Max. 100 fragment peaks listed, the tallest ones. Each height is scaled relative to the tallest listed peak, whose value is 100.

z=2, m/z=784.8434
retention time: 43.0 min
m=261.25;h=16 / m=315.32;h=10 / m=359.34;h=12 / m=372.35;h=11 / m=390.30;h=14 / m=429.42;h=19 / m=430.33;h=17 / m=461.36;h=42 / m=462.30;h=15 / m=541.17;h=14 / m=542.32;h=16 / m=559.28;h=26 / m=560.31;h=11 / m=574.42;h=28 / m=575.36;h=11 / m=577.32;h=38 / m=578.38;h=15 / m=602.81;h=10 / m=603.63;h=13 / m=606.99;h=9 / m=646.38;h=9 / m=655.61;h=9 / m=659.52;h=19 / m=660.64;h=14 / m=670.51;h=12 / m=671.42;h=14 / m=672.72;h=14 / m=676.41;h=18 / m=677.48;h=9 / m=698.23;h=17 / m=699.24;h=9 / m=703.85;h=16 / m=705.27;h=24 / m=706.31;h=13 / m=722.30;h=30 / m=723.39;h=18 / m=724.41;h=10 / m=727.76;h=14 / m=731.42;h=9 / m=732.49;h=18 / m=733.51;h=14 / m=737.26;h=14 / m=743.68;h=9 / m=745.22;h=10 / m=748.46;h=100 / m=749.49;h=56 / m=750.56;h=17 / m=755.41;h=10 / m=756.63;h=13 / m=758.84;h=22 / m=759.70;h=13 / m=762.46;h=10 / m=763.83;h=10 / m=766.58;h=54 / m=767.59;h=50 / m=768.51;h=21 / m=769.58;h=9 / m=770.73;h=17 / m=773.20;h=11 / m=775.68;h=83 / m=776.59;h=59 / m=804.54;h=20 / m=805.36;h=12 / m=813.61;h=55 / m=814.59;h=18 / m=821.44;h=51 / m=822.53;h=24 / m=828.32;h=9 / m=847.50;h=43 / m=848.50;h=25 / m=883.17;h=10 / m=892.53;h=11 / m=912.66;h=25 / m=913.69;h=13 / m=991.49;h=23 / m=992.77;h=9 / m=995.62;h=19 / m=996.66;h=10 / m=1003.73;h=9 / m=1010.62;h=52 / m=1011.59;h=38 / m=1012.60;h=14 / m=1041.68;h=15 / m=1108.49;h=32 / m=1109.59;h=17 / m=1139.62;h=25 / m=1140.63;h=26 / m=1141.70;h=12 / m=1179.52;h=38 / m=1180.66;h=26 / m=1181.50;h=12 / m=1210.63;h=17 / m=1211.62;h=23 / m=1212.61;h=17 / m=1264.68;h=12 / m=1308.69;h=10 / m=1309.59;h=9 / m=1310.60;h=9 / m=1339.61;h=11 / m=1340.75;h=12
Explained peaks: y2 at 261.25 | b3 at 359.34 | y3 at 390.30 | y4 at 461.36 | y4 iso1 at 462.30 | b5-H2O at 541.17 | b5-NH3 at 542.32 | b5 at 559.28 | b5 iso1 at 560.31 | y5 at 574.42 | y5 iso1 at 575.36 | y11++ at 670.51 | b6-NH3 at 705.27 | b6-NH3 iso1 at 706.31 | b6 at 722.30 | y6-NH3 at 731.42 | y6 at 748.46 | y6 iso1 at 749.49 | parent-H2O++ at 775.68 | b7 at 821.44 | b7 iso1 at 822.53 | y7 at 847.50 | y7 iso1 at 848.50 | y8 at 1010.62 | y8 iso1 at 1011.59 | b9 at 1108.49 | b9 iso1 at 1109.59 | y9 at 1139.62 | b10 at 1179.52 | b10 iso1 at 1180.66 | y10 at 1210.63 | b11 at 1308.69 | b11 iso1 at 1309.59 | y11 at 1339.61 | y11 iso1 at 1340.75
Peptide candidates:
  NDEAEYVC[Propionamide]IAENK | 0.75
  none of these | 0.25

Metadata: The sample under study is from Mus musculus. The protein sample was treated with trypsin for digestion. MS/MS on LTQ Orbitrap, fragmentation by CID. Fragments were measured at unit resolution, so match them within 0.5 m/z.